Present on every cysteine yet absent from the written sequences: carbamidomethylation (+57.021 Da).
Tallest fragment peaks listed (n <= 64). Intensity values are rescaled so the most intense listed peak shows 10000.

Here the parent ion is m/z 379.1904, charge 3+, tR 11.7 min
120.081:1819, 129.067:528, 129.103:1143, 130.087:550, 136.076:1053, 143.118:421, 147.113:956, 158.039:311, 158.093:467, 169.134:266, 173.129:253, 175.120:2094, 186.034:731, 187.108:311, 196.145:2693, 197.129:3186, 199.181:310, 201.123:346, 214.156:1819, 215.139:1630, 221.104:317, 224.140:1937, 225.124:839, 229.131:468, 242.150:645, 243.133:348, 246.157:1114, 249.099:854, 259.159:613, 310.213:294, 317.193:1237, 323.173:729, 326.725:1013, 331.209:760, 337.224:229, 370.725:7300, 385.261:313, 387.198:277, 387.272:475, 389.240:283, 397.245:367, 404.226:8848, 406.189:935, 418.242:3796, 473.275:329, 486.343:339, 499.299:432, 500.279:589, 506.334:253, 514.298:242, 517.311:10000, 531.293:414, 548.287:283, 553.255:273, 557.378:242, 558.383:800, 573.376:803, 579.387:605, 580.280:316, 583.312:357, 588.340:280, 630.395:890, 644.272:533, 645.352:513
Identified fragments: y1 (175.120), y2 (246.157), y3 (406.189), y4 (553.255), b5 (583.312), y1-17 (158.093), y2-17 (229.131), immonium F (120.081)
First choice: KPVEEFCAR
Posterior probability: 90%
Modifications: only the fixed ones
Calculated mass: 1134.5492 Da
Intensity explained: 10%
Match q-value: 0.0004
Source protein: Rapunzel 5 (rpz5, A8KB57)
Location: 171-179
Protein's organism: Danio rerio
Precursor neutral mass: 1134.549 Da
Residues the ladder does not order: K1-E5

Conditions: The sample comes from Danio rerio. Experimental condition: material: gastrointestinal tract. The digestion used trypsin. Instrument used: Q Exactive HF. Fragmentation used: HCD.